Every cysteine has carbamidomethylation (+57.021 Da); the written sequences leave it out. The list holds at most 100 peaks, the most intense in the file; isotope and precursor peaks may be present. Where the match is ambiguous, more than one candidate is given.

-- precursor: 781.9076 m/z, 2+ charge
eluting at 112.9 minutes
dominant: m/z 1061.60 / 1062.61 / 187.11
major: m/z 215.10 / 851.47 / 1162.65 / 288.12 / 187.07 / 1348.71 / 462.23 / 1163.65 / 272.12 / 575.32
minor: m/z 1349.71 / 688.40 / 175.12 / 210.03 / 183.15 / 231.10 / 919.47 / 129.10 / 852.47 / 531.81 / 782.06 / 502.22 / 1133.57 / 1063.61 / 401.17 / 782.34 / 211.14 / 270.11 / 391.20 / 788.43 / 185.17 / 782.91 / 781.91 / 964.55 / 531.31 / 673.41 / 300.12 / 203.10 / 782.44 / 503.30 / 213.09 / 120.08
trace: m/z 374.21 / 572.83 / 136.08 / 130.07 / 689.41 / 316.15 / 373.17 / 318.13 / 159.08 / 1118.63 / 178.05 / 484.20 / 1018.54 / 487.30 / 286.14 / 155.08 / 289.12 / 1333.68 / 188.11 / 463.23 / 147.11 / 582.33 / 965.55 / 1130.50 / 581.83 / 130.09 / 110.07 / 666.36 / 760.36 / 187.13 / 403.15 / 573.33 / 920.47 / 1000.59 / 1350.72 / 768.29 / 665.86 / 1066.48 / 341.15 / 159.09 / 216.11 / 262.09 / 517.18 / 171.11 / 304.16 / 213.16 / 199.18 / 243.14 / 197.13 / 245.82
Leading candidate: DVGETPIYLIASER (0.99)
Formula: C69H111N17O24; Calculated monoisotopic mass: 1561.7988 Da; Intensity explained: 75%; Observed mass: 1561.801 Da; Residues whose order the peaks leave open: D1-V2
Annotation: y1 = 175.12, y2 = 304.16, y3 = 391.20, y4 = 462.23, y5 = 575.32, y6 = 688.40, y7 = 851.47, y8 = 964.55, y9 = 1061.60, y9^2+ = 531.31, y10 = 1162.65, y10^2+ = 581.83, y12 = 1348.71, b2 = 215.10, b3 = 272.12, b4 = 401.17, b5 = 502.22, y10-H2O^2+ = 572.83, y12-H2O^2+ = 665.86, b5-H2O = 484.20, a2 = 187.11, a4 = 373.17, prec^2+ = 781.91, internal AS = 159.08, internal PI-CO = 183.15, internal GE = 187.07, internal PI = 211.14, internal GET-H2O = 270.11, internal VGE = 286.14, internal GET = 288.12, internal PIY = 374.21, internal PIYL = 487.30, immonium Y = 136.08, a2 isotope = 188.11, b2 isotope = 216.11, internal GET isotope = 289.12, y4 isotope = 463.23, y10-H2O^2+ isotope = 573.33, y10^2+ isotope = 582.33, y12-H2O^2+ isotope = 666.36, y6 isotope = 689.41, y7 isotope = 852.47, y8 isotope = 965.55, y9 isotope = 1062.61, y9 2nd isotope = 1063.61, y10 isotope = 1163.65, y12 isotope = 1349.71, y12 2nd isotope = 1350.72
Looks chimeric with: TESIDVMDAVGSAIR, 2+, precursor 782.39. Ions: b2 = 231.10, b3 = 318.13, y5 = 503.30, y7 = 673.41, y8 = 788.43, y9 = 919.47, y10 = 1018.54, y11 = 1133.57, y13 = 1333.68

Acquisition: Enzyme used for proteolysis: trypsin. Mass spectrometer used: Q Exactive.